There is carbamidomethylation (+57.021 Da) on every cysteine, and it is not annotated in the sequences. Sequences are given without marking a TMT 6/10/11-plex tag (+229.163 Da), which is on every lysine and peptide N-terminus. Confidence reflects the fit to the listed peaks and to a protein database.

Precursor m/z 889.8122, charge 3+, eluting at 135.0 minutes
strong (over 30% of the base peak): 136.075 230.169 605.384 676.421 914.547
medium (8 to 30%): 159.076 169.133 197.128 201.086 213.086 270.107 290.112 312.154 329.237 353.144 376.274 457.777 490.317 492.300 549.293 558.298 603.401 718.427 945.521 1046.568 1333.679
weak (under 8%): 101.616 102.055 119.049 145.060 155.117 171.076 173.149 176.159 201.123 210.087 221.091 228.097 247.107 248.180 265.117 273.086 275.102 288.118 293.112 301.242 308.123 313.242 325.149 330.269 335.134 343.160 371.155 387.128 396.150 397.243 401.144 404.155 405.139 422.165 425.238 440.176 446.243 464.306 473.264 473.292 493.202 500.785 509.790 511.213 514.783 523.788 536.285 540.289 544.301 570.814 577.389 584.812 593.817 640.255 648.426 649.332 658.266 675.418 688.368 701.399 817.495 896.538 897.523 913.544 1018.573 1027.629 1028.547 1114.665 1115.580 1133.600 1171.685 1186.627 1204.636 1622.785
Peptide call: VYLAPDGTSAEYGSIPVDINK [near certain, 99%]
Elemental formula: C115[13C]8H193N25[15N]2O38
Calculated monoisotopic mass: 2666.4209 Da
Intensity explained: 80%
Cleavages seen: 18 of 20
Order taken from the database: P5-G7
Labelled peaks: 102.055 (imm(E)), 136.075 (imm(Y)), 145.060 (int. GS), 159.076 (int. GT), 169.133 (int. PV-CO), 197.128 (int. PV), 201.086 (int. AE), 201.123 (int. SI), 213.086 (int. PD), 221.091 (int. YG), 230.169 (tag ion), 265.117 (int. EY-CO), 270.107 (int. PDG), 275.102 (int. EY-H2O), 288.118 (int. SAE), 290.112 (int. YGS-H2O), 293.112 (int. EY), 301.242 (a(1)), 308.123 (int. YGS), 312.154 (int. PVD), 329.237 (b(1)), 343.160 (int. DIN), 371.155 (int. PDGT), 376.274 (y(1)), 397.243 (int. SIPV), 425.238 (int. IPVD), 457.777 (y(6) 2+), 464.306 (a(2)), 473.292 (y(2)-NH3), 490.317 (y(2)), 492.300 (b(2)), 577.389 (a(3)), 603.401 (y(3)), 605.384 (b(3)), 648.426 (a(4)), 676.421 (b(4)), 701.399 (y(4)-NH3), 718.427 (y(4)), 817.495 (y(5)), 896.538 (y(6)-H2O), 897.523 (y(6)-NH3), 914.547 (y(6)), 945.521 (b(7)), 1018.573 (a(8)), 1027.629 (y(7)), 1046.568 (b(8)), 1114.665 (y(8)), 1115.580 (b(9)-H2O), 1133.600 (b(9)), 1171.685 (y(9)), 1186.627 (b(10)-H2O), 1204.636 (b(10)), 1333.679 (b(11)), 1622.785 (b(14)-H2O)

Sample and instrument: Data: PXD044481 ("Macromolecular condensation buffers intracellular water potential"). Sample origin: Mus musculus. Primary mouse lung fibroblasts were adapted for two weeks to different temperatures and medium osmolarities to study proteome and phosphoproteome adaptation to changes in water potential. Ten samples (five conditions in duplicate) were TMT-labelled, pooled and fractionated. The sample: material: primary lung fibroblasts; tmt channels: control, hypoosmotic, hyperosmotic, low temperature, high temperature (duplicates) mixed in one run. enzyme=trypsin. Precursors were fragmented using HCD; instrument: Q Exactive.